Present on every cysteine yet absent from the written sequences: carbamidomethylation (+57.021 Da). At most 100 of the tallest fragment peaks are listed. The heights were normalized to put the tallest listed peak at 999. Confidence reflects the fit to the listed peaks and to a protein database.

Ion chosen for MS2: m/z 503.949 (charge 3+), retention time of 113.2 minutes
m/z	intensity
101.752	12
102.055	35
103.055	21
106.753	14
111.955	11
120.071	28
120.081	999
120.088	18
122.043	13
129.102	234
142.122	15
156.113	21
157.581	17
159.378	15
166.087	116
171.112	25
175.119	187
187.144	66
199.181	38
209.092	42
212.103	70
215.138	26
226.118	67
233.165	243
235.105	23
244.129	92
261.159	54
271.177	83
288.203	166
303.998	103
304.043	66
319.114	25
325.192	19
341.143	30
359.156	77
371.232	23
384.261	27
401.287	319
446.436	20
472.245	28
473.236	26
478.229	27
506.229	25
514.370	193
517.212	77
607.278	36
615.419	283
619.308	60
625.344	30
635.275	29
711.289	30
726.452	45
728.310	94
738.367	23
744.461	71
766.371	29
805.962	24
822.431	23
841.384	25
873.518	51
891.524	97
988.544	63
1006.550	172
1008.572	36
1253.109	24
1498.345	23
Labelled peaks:
imm F	120.081
y3	401.287
y5	615.419
a2	233.165
y4	514.370
y1	175.119
y8	1006.550
y2	288.203
y7	891.524
b4-NH3²⁺	244.129
y2-NH3	271.177
internal-DKD	359.156
y6	744.461
internal-TL-CO	187.144
y8-H2O	988.544
b5	619.308
b2	261.159
y7-H2O	873.518
y6-H2O	726.452
imm E	102.055
y10²⁺	625.344
b6	766.371
y3-NH3	384.261
internal-TL	215.138
Proposed peptide: FLDKDFETLILR
Reliability: secure
Also possible: n/a
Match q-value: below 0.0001
Precursor neutral mass: 1508.825 Da
Order taken from the database: F1-L2, D3-K4

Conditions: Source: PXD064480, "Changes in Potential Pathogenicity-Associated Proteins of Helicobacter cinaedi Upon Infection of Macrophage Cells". The sample was sourced from Helicobacter cinaedi CCUG 18818 = ATCC BAA-847. enzyme=trypsin. The instrument was Q Exactive HF.